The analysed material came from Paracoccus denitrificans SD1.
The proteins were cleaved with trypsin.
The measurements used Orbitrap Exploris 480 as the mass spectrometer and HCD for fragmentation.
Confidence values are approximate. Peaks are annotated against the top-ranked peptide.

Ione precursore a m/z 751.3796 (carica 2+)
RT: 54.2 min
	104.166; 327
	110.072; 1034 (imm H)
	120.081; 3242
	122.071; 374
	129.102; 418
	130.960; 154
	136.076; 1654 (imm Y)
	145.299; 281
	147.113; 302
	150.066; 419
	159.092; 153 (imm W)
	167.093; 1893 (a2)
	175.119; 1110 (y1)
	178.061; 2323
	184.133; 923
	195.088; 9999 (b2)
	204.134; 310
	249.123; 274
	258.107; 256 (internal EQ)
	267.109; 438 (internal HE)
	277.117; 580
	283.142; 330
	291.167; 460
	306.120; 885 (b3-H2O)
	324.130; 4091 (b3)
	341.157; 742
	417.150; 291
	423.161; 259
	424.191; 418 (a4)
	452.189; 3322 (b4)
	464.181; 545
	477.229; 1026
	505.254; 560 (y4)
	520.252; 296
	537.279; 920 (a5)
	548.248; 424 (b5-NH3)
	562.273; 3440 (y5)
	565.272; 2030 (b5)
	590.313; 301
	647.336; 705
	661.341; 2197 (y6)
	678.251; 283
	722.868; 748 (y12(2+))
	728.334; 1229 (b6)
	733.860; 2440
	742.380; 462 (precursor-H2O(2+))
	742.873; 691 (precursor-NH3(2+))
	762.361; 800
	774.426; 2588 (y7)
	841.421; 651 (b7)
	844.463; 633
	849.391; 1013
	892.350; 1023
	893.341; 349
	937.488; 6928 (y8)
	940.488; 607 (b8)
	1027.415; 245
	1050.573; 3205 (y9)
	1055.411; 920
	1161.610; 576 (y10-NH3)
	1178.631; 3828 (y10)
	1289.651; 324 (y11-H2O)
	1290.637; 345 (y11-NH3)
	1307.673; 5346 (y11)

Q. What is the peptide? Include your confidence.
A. GHEQIYLVGGSWR
Match probability: 0.99
Lower-ranked matches: none in contention